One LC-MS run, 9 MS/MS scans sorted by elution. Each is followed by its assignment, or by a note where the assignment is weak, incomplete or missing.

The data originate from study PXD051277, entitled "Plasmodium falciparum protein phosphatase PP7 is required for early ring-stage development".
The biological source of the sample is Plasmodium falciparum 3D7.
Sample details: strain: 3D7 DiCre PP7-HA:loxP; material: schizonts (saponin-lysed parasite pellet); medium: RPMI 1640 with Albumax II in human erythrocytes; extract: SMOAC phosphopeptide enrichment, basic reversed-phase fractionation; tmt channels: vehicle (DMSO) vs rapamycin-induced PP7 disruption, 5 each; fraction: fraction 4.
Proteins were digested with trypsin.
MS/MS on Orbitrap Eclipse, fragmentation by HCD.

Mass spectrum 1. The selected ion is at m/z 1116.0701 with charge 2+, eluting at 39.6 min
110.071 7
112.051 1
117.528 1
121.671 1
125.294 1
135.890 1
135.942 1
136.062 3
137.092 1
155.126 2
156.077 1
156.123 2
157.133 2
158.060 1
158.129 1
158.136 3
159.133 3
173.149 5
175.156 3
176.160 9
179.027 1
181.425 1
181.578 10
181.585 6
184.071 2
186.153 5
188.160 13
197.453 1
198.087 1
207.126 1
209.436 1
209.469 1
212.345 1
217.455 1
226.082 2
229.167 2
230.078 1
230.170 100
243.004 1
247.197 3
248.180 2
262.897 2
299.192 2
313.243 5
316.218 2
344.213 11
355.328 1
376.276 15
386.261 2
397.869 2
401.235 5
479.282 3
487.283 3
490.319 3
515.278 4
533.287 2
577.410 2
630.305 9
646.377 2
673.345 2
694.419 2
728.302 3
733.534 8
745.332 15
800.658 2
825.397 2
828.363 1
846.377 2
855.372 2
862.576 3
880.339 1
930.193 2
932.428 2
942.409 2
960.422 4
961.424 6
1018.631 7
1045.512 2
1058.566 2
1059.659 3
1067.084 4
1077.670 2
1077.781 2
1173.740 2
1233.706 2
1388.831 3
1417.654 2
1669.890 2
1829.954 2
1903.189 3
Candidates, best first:
#1 (tmt)-NGNDDTNLS(ph)QEK(tmt)K(tmt) as its M+1 isotope	95%
Intensity explained: 53%; Bond coverage: 10 of 12; Source protein: Pv-fam-g protein (PF3D7_1455300, Q8IKS5); Protein positions: 52-64
Assigned peaks: 230.17 = whole tag, 316.22 = a(1), 344.21 = b(1), 376.28 = y(1), 401.24 = b(2), 487.28 = a(3), 515.28 = b(3), 630.31 = b(4), 694.42 = y(8)-98^2, 728.30 = b(5)-17, 733.53 = y(2), 745.33 = b(5), 828.36 = b(6)-18, 846.38 = b(6), 862.58 = y(3), 932.43 = a(7), 942.41 = b(7)-18, 960.42 = b(7), 961.42 = b(7)+i, 1059.66 = y(5)-98

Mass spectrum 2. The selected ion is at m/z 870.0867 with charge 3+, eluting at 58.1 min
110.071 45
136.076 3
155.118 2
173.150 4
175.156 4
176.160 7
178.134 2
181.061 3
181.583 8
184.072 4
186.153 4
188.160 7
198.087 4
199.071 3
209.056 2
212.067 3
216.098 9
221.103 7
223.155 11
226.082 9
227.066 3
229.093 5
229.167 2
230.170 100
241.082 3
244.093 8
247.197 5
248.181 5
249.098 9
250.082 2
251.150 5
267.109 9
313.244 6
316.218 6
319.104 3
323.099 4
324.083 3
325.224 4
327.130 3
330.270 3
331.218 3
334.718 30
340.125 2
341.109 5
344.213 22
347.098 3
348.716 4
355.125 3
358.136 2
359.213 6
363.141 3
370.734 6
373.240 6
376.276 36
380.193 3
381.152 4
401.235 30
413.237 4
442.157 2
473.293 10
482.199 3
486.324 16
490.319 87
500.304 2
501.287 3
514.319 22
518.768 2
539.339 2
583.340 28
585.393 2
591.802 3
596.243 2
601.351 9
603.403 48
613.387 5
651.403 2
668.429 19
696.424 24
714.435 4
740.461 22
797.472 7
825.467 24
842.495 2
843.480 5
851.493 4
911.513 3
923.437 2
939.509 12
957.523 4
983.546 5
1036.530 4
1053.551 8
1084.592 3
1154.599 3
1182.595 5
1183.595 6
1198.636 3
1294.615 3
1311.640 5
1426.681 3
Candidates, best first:
#1 (tmt)-NGIS(ph)LENNEENTNEHINK(tmt) as its M+1 isotope	99%
Intensity explained: 72%; Bond coverage: 11 of 17; Source protein: HECT-type E3 ubiquitin transferase (PF3D7_0826100, Q8IB94); Protein positions: 5581-5598
Assigned peaks: 110.07 = immonium H, 198.09 = internal NT-18, 216.10 = internal NT, 223.16 = internal HI-28, 226.08 = internal EN-18, 229.09 = internal NN, 230.17 = whole tag, 244.09 = internal EN, 249.10 = internal EH-18, 251.15 = internal HI, 267.11 = internal EH, 316.22 = a(1), 340.13 = internal ENN-18, 344.21 = b(1), 358.14 = internal ENN, 363.14 = internal NEH-18, 370.73 = y(4)^2, 373.24 = a(2), 376.28 = y(1), 380.19 = internal EHI, 381.15 = internal NEH, 401.24 = b(2), 473.29 = y(2)-17, 482.20 = internal TNEH, 486.32 = a(3), 490.32 = y(2), 514.32 = b(3), 583.34 = b(4)-98, 585.39 = y(3)-18, 603.40 = y(3), 696.42 = b(5)-98, 740.46 = y(4), 825.47 = b(6)-98, 851.49 = y(5)-18, 923.44 = b(6), 939.51 = b(7)-98, 983.55 = y(6), 1053.55 = b(8)-98, 1084.59 = y(7), 1182.60 = b(9)-98, 1183.60 = b(9)-98+i, 1198.64 = y(8), 1311.64 = b(10)-98

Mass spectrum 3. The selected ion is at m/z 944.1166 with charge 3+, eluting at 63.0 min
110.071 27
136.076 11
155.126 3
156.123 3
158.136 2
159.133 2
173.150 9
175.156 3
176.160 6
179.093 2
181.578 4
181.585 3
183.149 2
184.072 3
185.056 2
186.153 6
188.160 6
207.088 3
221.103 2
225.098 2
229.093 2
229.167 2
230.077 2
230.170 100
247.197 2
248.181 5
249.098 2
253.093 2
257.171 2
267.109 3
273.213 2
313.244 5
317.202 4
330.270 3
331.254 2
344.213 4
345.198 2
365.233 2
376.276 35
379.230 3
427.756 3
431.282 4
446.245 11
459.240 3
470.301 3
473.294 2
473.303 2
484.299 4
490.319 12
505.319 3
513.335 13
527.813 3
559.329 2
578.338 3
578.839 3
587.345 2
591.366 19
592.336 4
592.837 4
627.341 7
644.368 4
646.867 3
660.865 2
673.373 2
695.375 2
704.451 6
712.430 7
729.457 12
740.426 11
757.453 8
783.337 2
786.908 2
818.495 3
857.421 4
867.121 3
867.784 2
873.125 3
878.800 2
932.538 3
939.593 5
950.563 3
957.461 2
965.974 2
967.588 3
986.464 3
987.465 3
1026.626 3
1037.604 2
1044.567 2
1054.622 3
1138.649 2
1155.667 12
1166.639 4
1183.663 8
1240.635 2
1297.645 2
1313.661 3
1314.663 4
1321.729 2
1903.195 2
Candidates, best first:
#1 (tmt)-SRNGLPLSEHS(ph)S(ph)NENNITNK(tmt) as its M+1 isotope	99%
Intensity explained: 60%; Bond coverage: 16 of 19; Source protein: Regulator of chromosome condensation-PP1-interacting protein (PF3D7_0919900, Q8I2V4); Protein positions: 2708-2727
Assigned peaks: 110.07 = immonium H, 230.17 = whole tag, 317.20 = b(1), 344.21 = y(4)-17^2, 376.28 = y(1), 379.23 = b(5)^2, 427.76 = b(6)^2, 473.29 = y(2)-17, 473.30 = b(2), 484.30 = b(7)^2, 490.32 = y(2), 527.81 = b(8)^2, 587.35 = b(3), 591.37 = y(3), 592.34 = b(9)^2, 592.84 = b(9)^2+i, 627.34 = b(4)-17, 644.37 = b(4), 660.87 = b(10)^2, 695.38 = b(11)-98^2, 704.45 = y(4), 729.46 = a(5), 740.43 = b(5)-17, 757.45 = b(5), 818.50 = y(5), 932.54 = y(6), 939.59 = a(7), 950.56 = b(7)-17, 967.59 = b(7), 1026.63 = a(8), 1037.60 = b(8)-17, 1054.62 = b(8), 1155.67 = a(9), 1166.64 = b(9)-17, 1183.66 = b(9)

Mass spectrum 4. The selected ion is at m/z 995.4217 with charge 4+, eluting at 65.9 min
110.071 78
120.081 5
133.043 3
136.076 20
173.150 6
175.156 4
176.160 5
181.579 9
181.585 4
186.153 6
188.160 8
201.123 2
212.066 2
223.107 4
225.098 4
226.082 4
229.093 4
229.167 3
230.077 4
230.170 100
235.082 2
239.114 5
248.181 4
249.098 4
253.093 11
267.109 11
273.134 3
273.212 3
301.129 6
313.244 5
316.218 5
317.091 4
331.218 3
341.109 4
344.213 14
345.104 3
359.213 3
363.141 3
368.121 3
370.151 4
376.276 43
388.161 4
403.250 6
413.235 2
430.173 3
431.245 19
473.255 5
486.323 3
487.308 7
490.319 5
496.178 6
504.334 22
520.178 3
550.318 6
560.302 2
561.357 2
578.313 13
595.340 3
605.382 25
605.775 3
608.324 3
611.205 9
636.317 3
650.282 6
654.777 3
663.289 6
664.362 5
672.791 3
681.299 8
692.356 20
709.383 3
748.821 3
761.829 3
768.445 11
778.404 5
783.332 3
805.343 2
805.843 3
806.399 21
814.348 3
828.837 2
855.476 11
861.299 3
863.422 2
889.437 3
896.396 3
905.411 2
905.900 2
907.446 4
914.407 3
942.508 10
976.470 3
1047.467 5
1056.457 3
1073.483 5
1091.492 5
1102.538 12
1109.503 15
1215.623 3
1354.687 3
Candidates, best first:
#1 (tmt)-NSFNNTSDHDM(ox)NSLS(ph)YHENDDIC(cam)SSYTQK(tmt) as its M+1 isotope	40%
#2 (tmt)-NSFNNTSDHDM(ox)NS(ph)LSYHENDDIC(cam)SSYTQK(tmt) as its M+1 isotope	40%
#3 (tmt)-NSFNNTSDHDM(ox)NSLSY(ph)HENDDIC(cam)SSYTQK(tmt) as its M+1 isotope	15%
The site of the modification is ambiguous.
Source protein: Uncharacterized protein (PF3D7_1237500, Q8I548); Protein positions: 1557-1585
Assigned peaks for the first candidate: 110.07 = immonium H, 120.08 = immonium F, 133.04 = immonium C(cam), 136.08 = immonium Y, 201.12 = internal SL, 225.10 = internal DH-28, 229.09 = internal NN, 230.08 = internal ND, 230.17 = whole tag, 239.11 = internal HE-28, 249.10 = internal HE-18, 253.09 = internal DH, 267.11 = internal HE, 273.13 = internal YH-28, 301.13 = internal YH, 316.22 = a(1), 344.21 = b(1), 345.10 = internal NDD, 368.12 = internal DHD, 376.28 = y(1), 403.25 = a(2), 413.24 = b(2)-18, 430.17 = internal YHE, 431.25 = b(2), 486.32 = y(2)-18, 487.31 = y(2)-17, 496.18 = internal HEND, 504.33 = y(2), 550.32 = a(3), 560.30 = b(3)-18, 578.31 = b(3), 605.38 = y(3), 664.36 = a(4), 672.79 = b(10)-17^2, 681.30 = b(10)^2, 692.36 = b(4), 768.45 = y(4), 778.40 = a(5), 806.40 = b(5), 855.48 = y(5), 889.44 = b(6)-18, 907.45 = b(6), 942.51 = y(6), 976.47 = b(7)-18, 1091.49 = b(8)-18, 1102.54 = y(7), 1109.50 = b(8), 1215.62 = y(8)

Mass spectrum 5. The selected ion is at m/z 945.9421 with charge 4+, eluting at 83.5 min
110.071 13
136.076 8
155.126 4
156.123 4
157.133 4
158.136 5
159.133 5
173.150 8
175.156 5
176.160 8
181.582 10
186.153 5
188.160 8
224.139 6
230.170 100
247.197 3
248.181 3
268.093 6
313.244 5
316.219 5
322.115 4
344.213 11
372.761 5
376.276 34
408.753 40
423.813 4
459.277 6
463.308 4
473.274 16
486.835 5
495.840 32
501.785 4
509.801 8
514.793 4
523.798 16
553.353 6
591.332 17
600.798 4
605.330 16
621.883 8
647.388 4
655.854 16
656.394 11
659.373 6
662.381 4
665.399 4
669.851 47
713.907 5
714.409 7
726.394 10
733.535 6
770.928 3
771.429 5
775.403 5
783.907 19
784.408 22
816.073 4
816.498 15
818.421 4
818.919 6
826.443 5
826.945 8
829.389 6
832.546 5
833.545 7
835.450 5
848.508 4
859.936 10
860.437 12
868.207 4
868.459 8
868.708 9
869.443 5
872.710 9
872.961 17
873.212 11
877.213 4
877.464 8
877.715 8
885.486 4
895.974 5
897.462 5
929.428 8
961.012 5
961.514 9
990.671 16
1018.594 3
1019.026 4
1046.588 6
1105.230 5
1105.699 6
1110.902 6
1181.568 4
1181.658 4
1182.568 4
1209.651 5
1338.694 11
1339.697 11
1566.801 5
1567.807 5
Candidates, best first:
#1 (tmt)-NK(tmt)DETYEIDS(ph)T(ph)VENDS(ph)HDGSLK(tmt)K(tmt)	95%
Precursor mass error: +0.0 ppm; Intensity explained: 59%; Bond coverage: 14 of 22; Source protein: Pre-mRNA-processing-splicing factor 8, putative (PF3D7_0405400, Q8I1X5); Protein positions: 842-864
Assigned peaks: 110.07 = immonium H, 136.08 = immonium Y, 230.17 = whole tag, 316.22 = a(1), 344.21 = b(1), 376.28 = y(1), 408.75 = b(3)^2, 423.81 = y(3)^2, 473.27 = b(4)^2, 486.84 = y(5)-18^2, 495.84 = y(5)^2, 514.79 = b(5)-18^2, 523.80 = b(5)^2, 553.35 = y(6)^2, 605.33 = b(6)^2, 621.88 = y(7)^2, 656.39 = y(8)-98^2, 669.85 = b(7)^2, 713.91 = y(9)-98^2, 714.41 = y(9)-98^2+i, 726.39 = b(8)^2, 733.54 = y(2), 770.93 = y(10)-98^2, 771.43 = y(10)-98^2+i, 783.91 = b(9)^2, 784.41 = b(9)^2+i, 816.50 = b(3), 818.42 = b(10)-98^2, 818.92 = b(10)-98^2+i, 835.45 = y(11)-98^2, 990.67 = y(5), 1018.59 = a(5), 1046.59 = b(5), 1105.70 = y(6), 1181.66 = a(6), 1209.65 = b(6), 1338.69 = b(7), 1339.70 = b(7)+i, 1566.80 = b(9), 1567.81 = b(9)+i

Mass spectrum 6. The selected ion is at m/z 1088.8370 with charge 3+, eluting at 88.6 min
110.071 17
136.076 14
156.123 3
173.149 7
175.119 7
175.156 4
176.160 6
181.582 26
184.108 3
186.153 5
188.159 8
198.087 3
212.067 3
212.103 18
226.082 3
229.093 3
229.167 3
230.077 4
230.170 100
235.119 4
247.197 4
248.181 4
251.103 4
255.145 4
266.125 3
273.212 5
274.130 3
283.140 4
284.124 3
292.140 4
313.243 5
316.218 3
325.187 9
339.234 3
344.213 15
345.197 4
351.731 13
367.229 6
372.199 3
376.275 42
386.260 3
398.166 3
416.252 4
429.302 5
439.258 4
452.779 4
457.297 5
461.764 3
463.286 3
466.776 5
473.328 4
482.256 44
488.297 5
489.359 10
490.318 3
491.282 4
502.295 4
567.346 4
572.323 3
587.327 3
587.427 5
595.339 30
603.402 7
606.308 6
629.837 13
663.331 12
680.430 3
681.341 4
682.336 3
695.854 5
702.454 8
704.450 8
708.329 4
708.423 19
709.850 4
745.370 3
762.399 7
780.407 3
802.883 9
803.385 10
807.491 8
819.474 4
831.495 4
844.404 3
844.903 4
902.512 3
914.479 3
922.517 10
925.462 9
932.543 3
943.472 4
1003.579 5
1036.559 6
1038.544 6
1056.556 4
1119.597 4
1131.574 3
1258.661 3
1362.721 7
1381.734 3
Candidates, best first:
#1 (tmt)-K(tmt)DETAAS(ph)DC(cam)ADTPNILYVGPHQS(ph)R as its M+1 isotope	90%
#2 (tmt)-K(tmt)DETAAS(ph)DC(cam)ADT(ph)PNILYVGPHQSR as its M+1 isotope	5%
The site of the modification is ambiguous.
Intensity explained: 39%; Bond coverage: 6 of 23; Source protein: Polyadenylate-binding protein (PF3D7_1224300, Q8I5H4); Protein positions: 402-425
Assigned peaks for the first candidate: 110.07 = immonium H, 136.08 = immonium Y, 175.12 = y(1), 230.17 = whole tag, 292.14 = internal GPH, 325.19 = internal PNI, 351.73 = b(2)^2, 372.20 = y(3)-98, 416.25 = b(3)^2, 466.78 = b(4)^2, 502.30 = b(5)^2, 572.32 = b(7)-98^2, 587.43 = b(1), 606.31 = y(5)-98, 629.84 = b(8)-98^2, 663.33 = y(6)-98, 702.45 = b(2), 709.85 = b(9)-98^2, 745.37 = b(10)-98^2, 762.40 = y(7)-98, 802.88 = b(11)-98^2, 803.39 = b(11)-98^2+i, 831.50 = b(3), 925.46 = y(8)-98, 932.54 = b(4), 1003.58 = b(5), 1038.54 = y(9)-98, 1258.66 = b(8)-98, 1362.72 = y(12)-98

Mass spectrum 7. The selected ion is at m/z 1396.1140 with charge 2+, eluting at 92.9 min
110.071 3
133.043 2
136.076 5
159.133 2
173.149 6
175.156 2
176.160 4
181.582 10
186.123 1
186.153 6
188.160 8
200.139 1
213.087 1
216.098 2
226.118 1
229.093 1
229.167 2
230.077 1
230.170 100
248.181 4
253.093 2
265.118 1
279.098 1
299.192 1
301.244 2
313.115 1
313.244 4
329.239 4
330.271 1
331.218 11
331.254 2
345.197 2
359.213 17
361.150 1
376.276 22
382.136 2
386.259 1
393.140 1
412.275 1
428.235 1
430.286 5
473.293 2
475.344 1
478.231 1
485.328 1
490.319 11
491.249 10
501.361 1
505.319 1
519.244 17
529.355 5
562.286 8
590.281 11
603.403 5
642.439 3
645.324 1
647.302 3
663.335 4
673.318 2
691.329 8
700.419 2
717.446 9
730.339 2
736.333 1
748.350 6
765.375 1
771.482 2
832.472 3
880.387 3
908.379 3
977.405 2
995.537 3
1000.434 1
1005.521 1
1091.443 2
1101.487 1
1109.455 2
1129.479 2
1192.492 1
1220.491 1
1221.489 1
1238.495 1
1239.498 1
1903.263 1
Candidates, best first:
#1 (tmt)-EC(cam)ATGC(cam)SNEY(ph)TNVYDNLNK(tmt) as its M+1 isotope	60%
#2 (tmt)-EC(cam)ATGC(cam)SNEYT(ph)NVYDNLNK(tmt) as its M+1 isotope	35%
The site of the modification is ambiguous.
Source protein: Mannose-6-phosphate isomerase, putative (PF3D7_0801800, Q8IAL6); Protein positions: 706-724
Assigned peaks for the first candidate: 133.04 = immonium C(cam), 136.08 = immonium Y, 216.10 = internal TN, 230.08 = internal DN, 230.17 = whole tag, 279.10 = internal YD, 331.22 = a(1), 359.21 = b(1), 376.28 = y(1), 393.14 = internal YDN, 473.29 = y(2)-17, 478.23 = internal TNVY, 490.32 = y(2), 491.25 = a(2), 519.24 = b(2), 562.29 = a(3), 590.28 = b(3), 603.40 = y(3), 663.34 = a(4), 673.32 = b(4)-18, 691.33 = b(4), 700.42 = y(4)-17, 717.45 = y(4), 730.34 = b(5)-18, 748.35 = b(5), 832.47 = y(5), 880.39 = a(6), 908.38 = b(6), 977.41 = b(7)-18, 995.54 = y(6), 1091.44 = b(8)-18, 1109.46 = b(8), 1220.49 = b(9)-18, 1221.49 = b(9)-18+i, 1238.50 = b(9), 1239.50 = b(9)+i

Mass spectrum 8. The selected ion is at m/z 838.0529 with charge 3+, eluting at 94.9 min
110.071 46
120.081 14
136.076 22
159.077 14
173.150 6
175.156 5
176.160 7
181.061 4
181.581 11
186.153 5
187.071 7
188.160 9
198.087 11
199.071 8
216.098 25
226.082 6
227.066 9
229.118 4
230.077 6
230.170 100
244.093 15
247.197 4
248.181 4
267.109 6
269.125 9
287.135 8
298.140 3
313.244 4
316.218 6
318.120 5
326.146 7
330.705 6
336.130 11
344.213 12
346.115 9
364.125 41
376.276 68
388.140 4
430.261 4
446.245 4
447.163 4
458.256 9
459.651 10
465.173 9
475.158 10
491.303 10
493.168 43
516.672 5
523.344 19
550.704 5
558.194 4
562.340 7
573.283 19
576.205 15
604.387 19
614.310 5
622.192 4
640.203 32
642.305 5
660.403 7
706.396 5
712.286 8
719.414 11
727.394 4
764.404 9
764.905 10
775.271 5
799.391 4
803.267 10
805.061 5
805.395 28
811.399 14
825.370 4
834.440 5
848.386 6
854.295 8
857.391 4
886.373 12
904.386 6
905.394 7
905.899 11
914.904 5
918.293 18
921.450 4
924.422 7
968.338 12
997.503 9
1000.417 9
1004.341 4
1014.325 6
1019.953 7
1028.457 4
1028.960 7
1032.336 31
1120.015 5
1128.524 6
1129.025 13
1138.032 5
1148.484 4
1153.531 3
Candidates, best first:
#1 (tmt)-NNDS(ph)EDNFLRYDDIDK(tmt) as its M+1 isotope	99%
Intensity explained: 36%; Bond coverage: 10 of 15; Source protein: SAYSvFN domain-containing protein, putative (PF3D7_0825300, Q8IB87); Protein positions: 95-110
Assigned peaks: 120.08 = immonium F, 136.08 = immonium Y, 230.17 = whole tag, 316.22 = a(1), 344.21 = b(1), 376.28 = y(1), 430.26 = a(2), 458.26 = b(2), 491.30 = y(2), 573.28 = b(3), 604.39 = y(3), 642.31 = b(4)-98, 719.41 = y(4), 764.40 = y(10)^2, 764.91 = y(10)^2+i, 805.06 = precursor-98^3, 805.40 = precursor-98^3+i, 834.44 = y(5), 886.37 = b(6)-98, 905.39 = b(13)-98^2, 905.90 = b(13)-98^2+i, 997.50 = y(6), 1000.42 = b(7)-98

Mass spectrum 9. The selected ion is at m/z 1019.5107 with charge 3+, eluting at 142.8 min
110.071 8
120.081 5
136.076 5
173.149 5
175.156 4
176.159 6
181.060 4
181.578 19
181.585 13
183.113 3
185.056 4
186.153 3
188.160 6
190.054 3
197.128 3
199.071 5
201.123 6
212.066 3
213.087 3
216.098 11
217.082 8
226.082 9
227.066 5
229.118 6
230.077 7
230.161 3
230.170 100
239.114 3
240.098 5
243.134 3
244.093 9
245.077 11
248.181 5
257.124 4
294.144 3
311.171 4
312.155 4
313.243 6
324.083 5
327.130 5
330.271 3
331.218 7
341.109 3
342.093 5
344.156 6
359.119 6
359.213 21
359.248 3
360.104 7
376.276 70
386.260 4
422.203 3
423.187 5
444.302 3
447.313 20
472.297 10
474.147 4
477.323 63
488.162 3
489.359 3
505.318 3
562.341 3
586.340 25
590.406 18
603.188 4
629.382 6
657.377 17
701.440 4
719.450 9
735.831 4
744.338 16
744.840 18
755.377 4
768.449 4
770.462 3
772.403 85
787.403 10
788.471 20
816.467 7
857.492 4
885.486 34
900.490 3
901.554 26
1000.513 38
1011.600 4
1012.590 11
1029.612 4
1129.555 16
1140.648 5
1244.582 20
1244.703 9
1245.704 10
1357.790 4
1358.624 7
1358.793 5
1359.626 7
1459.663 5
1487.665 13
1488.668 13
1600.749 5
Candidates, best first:
#1 (tmt)-ELNADIDEDNELLSQQLS(ph)EITK(tmt) as its M+1 isotope	99%
Intensity explained: 75%; Bond coverage: 16 of 21; Source protein: Pre-mRNA-splicing regulator, putative (PF3D7_1230800, Q8I5B2); Protein positions: 180-201
Assigned peaks: 183.11 = internal LS-18, 201.12 = internal LS, 216.10 = internal SQ, 217.08 = internal DE-28, 226.08 = internal NE-18, 227.07 = internal DE-18, 229.12 = internal DI, 230.08 = internal DN, 230.16 = y(2)-18^2, 230.17 = whole tag, 243.13 = internal EL, 244.09 = internal NE, 245.08 = internal DE, 257.12 = internal QQ, 331.22 = a(1), 341.11 = internal EDN-18, 342.09 = internal DED-18, 344.16 = internal SQQ, 359.12 = internal EDN, 359.21 = b(1), 359.25 = y(1)-17, 360.10 = internal DED, 376.28 = y(1), 444.30 = a(2), 472.30 = b(2), 474.15 = internal DEDN, 477.32 = y(2), 488.16 = internal EDNE, 586.34 = b(3), 590.41 = y(3), 629.38 = a(4), 657.38 = b(4), 701.44 = y(4)-18, 719.45 = y(4), 755.38 = b(5)-17, 772.40 = b(5), 788.47 = y(5)-98, 857.49 = a(6), 885.49 = b(6), 901.55 = y(6)-98, 1000.51 = b(7), 1029.61 = y(7)-98, 1129.56 = b(8), 1244.58 = b(9), 1244.70 = y(9)-98, 1245.70 = y(9)-98+i, 1357.79 = y(10)-98, 1358.62 = b(10), 1358.79 = y(10)-98+i, 1359.63 = b(10)+i, 1459.66 = a(11), 1487.67 = b(11), 1488.67 = b(11)+i, 1600.75 = b(12)